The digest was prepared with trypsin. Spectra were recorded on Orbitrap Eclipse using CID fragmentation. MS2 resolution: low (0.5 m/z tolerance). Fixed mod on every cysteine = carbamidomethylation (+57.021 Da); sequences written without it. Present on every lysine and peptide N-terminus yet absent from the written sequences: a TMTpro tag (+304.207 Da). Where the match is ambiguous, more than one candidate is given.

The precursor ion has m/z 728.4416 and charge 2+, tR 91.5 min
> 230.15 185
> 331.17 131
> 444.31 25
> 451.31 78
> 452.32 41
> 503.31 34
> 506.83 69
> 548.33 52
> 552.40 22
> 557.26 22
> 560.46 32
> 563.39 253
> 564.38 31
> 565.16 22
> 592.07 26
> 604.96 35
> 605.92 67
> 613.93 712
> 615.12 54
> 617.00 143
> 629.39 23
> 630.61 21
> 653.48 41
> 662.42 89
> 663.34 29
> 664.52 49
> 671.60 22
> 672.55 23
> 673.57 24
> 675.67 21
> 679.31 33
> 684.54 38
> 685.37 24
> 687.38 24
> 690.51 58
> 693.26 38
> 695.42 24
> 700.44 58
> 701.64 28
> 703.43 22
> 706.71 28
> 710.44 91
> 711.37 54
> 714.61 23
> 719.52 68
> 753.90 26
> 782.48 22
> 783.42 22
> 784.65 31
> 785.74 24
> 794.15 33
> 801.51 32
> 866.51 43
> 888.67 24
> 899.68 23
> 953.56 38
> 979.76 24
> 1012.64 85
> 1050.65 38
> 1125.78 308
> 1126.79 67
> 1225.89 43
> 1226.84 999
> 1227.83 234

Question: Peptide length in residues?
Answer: Its length is 11 residues.

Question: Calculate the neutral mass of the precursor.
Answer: Applying (m/z − 1.00728) × 2 yields 1454.869 Da.

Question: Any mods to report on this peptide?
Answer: The answer is no.

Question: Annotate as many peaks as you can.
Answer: 230.15 y2; 331.17 y3; 444.31 y4; 953.56 y9; 503.31 b2; 784.65 b5; 899.68 b6; 1012.64 b7; 1125.78 b8; 1226.84 b9; 695.42 b4-H2O; 719.52 precursor-H2O++; 1126.79 b8 13C; 1227.83 b9 13C

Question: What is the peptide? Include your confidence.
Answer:
#1 VVPLADIITPN, secure, 99%

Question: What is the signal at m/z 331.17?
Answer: m/z 331.17 is labelled y3, which refers to the last 3 residues (TPN), charge 1+.

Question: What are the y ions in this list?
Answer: y2, y3, y4 and y9.